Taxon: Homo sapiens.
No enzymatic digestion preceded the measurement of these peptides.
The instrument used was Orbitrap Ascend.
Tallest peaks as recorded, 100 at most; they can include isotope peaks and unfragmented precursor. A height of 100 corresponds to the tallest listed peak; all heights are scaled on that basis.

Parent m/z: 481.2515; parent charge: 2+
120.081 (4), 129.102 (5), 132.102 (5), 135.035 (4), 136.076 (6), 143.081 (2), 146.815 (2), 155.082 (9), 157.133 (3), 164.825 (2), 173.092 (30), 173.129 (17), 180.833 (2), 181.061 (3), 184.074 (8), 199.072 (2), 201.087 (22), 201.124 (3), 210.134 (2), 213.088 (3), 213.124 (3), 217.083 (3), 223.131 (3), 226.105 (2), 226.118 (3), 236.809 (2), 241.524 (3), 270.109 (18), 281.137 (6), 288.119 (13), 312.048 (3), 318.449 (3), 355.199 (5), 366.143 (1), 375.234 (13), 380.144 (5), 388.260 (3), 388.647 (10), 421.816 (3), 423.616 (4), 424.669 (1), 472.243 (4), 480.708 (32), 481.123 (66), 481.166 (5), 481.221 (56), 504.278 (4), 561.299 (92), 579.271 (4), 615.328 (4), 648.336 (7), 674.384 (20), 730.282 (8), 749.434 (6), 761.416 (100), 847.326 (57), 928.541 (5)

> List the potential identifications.
AESIGESRL [near certain, 99%]

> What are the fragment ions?
| m/z | ion |
|---|---|
| 132.10 | y1 |
| 173.09 | a2 |
| 173.13 | int(SI-CO) |
| 199.07 | int(ES-H2O) |
| 201.09 | b2 |
| 201.12 | int(SI) |
| 217.08 | int(ES) |
| 270.11 | b3-H2O |
| 288.12 | b3 |
| 375.23 | y3 |
| 472.24 | prec-H2O^2 |
| 504.28 | y4 |
| 561.30 | y5 |
| 674.38 | y6 |
| 761.42 | y7 |

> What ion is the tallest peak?
mz=761.416; ion=y7; description=the last 7 residues (SIGESRL), charge 1+

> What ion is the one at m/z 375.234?
That's y3 at m/z 375.234, in other words the last 3 residues (SRL), charge 1+.